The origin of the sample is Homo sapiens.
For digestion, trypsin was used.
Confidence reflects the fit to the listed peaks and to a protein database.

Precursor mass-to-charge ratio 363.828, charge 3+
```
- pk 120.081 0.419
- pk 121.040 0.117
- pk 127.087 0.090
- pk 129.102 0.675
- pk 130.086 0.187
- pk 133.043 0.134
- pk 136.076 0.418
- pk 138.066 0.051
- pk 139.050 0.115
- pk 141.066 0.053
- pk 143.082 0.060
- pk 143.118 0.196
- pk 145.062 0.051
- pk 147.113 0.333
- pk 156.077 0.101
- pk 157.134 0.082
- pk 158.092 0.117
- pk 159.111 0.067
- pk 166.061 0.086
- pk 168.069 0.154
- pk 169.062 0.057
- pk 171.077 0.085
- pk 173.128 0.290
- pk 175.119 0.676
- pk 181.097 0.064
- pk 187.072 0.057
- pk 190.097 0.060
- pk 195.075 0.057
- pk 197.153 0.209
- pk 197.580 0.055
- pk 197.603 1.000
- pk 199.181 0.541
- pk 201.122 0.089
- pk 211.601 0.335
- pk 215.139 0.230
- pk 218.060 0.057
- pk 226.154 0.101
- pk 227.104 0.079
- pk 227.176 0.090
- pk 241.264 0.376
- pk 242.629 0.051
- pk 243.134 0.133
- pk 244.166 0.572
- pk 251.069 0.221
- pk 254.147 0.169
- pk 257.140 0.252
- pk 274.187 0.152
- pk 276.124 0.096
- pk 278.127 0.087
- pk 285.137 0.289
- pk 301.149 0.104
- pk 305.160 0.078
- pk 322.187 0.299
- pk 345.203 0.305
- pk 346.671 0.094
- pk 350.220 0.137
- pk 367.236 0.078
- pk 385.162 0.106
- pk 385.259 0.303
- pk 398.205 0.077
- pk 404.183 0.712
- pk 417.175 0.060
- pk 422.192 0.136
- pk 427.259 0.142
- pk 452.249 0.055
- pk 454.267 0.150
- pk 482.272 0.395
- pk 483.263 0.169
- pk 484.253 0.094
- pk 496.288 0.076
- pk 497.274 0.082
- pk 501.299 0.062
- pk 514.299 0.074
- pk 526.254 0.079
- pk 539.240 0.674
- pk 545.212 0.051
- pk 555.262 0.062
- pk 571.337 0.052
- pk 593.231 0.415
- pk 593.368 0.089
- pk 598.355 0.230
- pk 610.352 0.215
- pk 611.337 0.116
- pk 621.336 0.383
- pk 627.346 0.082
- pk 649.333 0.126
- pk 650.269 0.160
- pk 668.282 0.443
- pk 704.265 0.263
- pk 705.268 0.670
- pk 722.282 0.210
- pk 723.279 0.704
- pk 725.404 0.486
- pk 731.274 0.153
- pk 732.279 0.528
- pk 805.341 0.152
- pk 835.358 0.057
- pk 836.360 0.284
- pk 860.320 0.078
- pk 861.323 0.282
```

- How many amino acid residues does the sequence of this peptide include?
  Its length is 8 residues.

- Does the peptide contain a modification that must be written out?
  Yes, the peptide has carbamidomethylation on C6.

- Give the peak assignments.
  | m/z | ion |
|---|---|
| 175.119 | y1 +R |
| 322.187 | y2 +F |
| 539.240 | y4 +GC[Carbamidomethyl] |
| 668.282 | y5 +E |
| 805.341 | y6 +H |
| 285.137 | b2 +HF |
| 422.192 | b3 +H |
| 211.601 | b3^2 |
| 276.124 | b4^2 +E |
| 158.092 | y1-NH3 |
| 305.160 | y2-NH3 |
| 650.269 | y5-H2O |
| 404.183 | b3-H2O |
| 257.140 | a2 |
| 120.081 | imm. F |
| 133.043 | imm. C(cam) |

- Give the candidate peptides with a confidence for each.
  HFHEGC[Carbamidomethyl]FR
Estimated confidence: 0.99
Close rivals: nothing close

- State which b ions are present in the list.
  b2, b3 and b4.

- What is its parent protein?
  Four and a half LIM domains protein 3 (FHL3, Q13643), residues 60 to 67.

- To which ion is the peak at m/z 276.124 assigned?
  At m/z 276.124 the ion is b4^2, which denotes the first 4 residues (HFHE), charge 2+.